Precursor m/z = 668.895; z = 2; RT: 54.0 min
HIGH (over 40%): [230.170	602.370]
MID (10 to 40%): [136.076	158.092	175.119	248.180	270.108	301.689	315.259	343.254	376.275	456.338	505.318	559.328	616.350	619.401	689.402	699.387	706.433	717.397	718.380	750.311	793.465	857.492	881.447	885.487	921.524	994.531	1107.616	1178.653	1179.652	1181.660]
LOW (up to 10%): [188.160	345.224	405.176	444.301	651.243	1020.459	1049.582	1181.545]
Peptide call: (tmt)-ILYSSQQLR
Posterior probability: 0.99
Modified residues: a TMT 6/10/11-plex tag on the N-terminus
Chemical formula: C57[13C]4H102N15[15N]O17
Intensity explained: 44%
Bonds covered: 8 of 8
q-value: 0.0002
Measured neutral mass: 1335.775 Da
Peaks accounted for:
136.08,immonium Y
158.09,y1-NH3
175.12,y1
230.17,tag ion
315.26,a1
343.25,b1
456.34,b2
619.40,b3
706.43,b4
718.38,y6
793.47,b5
881.45,y7
921.52,b6
994.53,y8
1049.58,b7

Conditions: Species sampled: Drosophila melanogaster. Sample details: run type: fraction series; strain: w1118; material: thorax (skeletal muscle), male; mixed conditions: age 1 week and 8 weeks; fraction: 9. Peptides were generated by digestion with trypsin. Tandem mass spectra were obtained on Orbitrap Fusion by means of HCD fragmentation.